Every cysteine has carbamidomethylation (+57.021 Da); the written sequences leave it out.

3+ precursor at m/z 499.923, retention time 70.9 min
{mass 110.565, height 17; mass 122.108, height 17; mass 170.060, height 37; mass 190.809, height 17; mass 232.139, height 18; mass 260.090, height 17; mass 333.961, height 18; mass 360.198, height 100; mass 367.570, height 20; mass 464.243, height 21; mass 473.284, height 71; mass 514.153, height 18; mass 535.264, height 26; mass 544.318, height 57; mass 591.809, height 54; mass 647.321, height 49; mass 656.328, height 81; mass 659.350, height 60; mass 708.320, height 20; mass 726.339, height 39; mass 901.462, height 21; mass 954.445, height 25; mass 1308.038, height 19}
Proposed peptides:
1. (pyro)-QEVEKELDALQGR | 99%
Modified residues: cyclisation to pyroglutamate on the N-terminus; Chemical formula: C63H104N18O24; Share of listed intensity explained: 50%; Cleavages seen: 7 of 12; Species: Rattus norvegicus; Precursor neutral mass: 1496.747 Da; Order not fixed by the main ion series: Q1-K5, G12-R13
Assigned peaks:
y2: 232.139
y3: 360.198
y4: 473.284
y5: 544.318
y6: 659.350
b6-H2O: 708.320
b6: 726.339
y8: 901.462
b8: 954.445

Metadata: Biological source: Rattus norvegicus. Digestion: trypsin. The fragmentation method was HCD, and the measurements were made on Orbitrap Exploris 480.